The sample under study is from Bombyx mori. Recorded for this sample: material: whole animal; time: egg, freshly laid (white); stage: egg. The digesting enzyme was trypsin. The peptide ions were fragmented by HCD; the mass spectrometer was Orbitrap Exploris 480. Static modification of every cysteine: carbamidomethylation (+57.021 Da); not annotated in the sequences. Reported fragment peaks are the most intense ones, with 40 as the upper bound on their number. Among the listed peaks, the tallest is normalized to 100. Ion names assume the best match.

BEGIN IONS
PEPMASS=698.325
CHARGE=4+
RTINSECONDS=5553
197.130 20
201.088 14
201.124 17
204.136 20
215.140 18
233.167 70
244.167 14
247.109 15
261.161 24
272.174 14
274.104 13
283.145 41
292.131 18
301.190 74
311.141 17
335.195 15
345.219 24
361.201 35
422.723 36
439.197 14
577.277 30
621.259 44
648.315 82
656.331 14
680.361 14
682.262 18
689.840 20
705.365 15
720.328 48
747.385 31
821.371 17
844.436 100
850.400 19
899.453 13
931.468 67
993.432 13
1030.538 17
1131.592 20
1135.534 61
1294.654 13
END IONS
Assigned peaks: 844.436 is y7, 648.315 is y5, 931.468 is y8, 720.328 is b6, 621.259 is b5, 422.723 is y7^2+, 361.201 is y2, 747.385 is y6, 577.277 is y4, 197.130 is int PV, 1131.592 is y10, 215.140 is int TL, 201.124 is int VT, 821.371 is b7, 1030.538 is y9, 656.331 is b6-CH4SO, 274.104 is int TGD, 993.432 is b9, 1294.654 is y11
Match: KM[Oxidation]ETDVTGDCETLYTVSPVASEWR, firm
Molecular formula: C118H184N30O44S2
Matched intensity: 54%
Cleavages seen: 13 of 23
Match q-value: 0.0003
Precursor neutral mass: 2789.271 Da